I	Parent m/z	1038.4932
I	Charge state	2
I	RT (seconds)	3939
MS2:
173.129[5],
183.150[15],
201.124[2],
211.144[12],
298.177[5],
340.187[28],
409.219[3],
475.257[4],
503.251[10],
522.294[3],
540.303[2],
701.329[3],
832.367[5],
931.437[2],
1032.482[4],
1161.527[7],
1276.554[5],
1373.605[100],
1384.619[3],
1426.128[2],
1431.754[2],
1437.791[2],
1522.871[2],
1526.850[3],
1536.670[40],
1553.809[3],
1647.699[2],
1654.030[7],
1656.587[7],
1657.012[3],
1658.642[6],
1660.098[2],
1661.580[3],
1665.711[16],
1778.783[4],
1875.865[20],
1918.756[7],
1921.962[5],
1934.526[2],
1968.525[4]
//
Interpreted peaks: 409.219 y3 +SRF, 701.329 y5 +YE, 832.367 y6 +M, 931.437 y7 +V, 1032.482 y8 +T, 1161.527 y9 +E, 1276.554 y10 +D, 1373.605 y11 +P, 1536.670 y12 +Y, 1665.711 y13 +E, 1778.783 y14 +I, 1875.865 y15 +P, 201.124 b2 +SL, 298.177 b3 +P, 540.303 b5 +IE, 1647.699 y13-H2O, 522.294 b5-H2O, 173.129 a2, 183.150 internal LP-CO, 211.144 internal LP, 340.187 internal PIE, 503.251 internal PIEY
Proposed peptide: SLPIEYPDETVMYESRF - 0.99
Calculated mass: 2074.9558 Da; Matched intensity: 81%; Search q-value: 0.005; Protein: THR-like peptide hormone (trh-1, Q8MQB1); Location: 71-87; Taxon: Caenorhabditis elegans; Stretches of unproven order: S1-L2, Y13-E14, S15-F17

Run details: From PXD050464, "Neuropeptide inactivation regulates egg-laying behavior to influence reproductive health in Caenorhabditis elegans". The sample was prepared from Caenorhabditis elegans. Sample conditions: material: whole worms (adult hermaphrodites); time: day 2 adult; extract: acidified methanol, hexane delipidated, size-exclusion >700 Da, C18 desalted (endogenous peptides). Measurement was carried out with no protease digestion. Note that the instrument was Q Exactive.